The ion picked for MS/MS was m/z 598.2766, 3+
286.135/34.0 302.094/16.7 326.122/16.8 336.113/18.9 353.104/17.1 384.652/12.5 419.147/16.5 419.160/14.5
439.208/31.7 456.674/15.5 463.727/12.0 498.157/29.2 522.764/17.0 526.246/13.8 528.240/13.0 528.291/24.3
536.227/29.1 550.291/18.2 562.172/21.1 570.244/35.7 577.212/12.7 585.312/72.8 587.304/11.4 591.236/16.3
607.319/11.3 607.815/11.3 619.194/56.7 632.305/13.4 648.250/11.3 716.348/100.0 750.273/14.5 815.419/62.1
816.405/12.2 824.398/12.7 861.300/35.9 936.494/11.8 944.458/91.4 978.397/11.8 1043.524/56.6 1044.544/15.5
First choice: EGDYDGLVEVMGHLMK
Confidence in the match: 99%
Mods: none
Theoretical neutral mass: 1791.8172 Da
Error: -5.1 ppm
Explained intensity: 61%
Bond coverage: 8 of 15
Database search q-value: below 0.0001
Order not fixed by the main ion series: E1-D3, Y4-D5, G6-L7, H13-K16
Marked peaks:
286.135/34.0[DGL internal] 302.094/16.7[b3] 326.122/16.8[MGH internal] 336.113/18.9[GDY internal] 353.104/17.1[none] 384.652/12.5[none] 419.147/16.5[none] 419.160/14.5[none]
439.208/31.7[MGHL internal] 456.674/15.5[none] 463.727/12.0[y8-H2O^2] 498.157/29.2[none] 522.764/17.0[none] 526.246/13.8[none] 528.240/13.0[none] 528.291/24.3[y4]
536.227/29.1[none] 550.291/18.2[none] 562.172/21.1[b5-H2O] 570.244/35.7[none] 577.212/12.7[none] 585.312/72.8[y5] 587.304/11.4[none] 591.236/16.3[none]
607.319/11.3[y11^2] 607.815/11.3[none] 619.194/56.7[b6-H2O] 632.305/13.4[none] 648.250/11.3[none] 716.348/100.0[y6] 750.273/14.5[none] 815.419/62.1[y7]
816.405/12.2[none] 824.398/12.7[none] 861.300/35.9[none] 936.494/11.8[none] 944.458/91.4[y8] 978.397/11.8[b9] 1043.524/56.6[y9] 1044.544/15.5[none]

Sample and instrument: Recorded for this sample: organism: Macaca fascicularis; material: sperm. Proteins were digested with trypsin. The spectra were recorded on timsTOF Pro.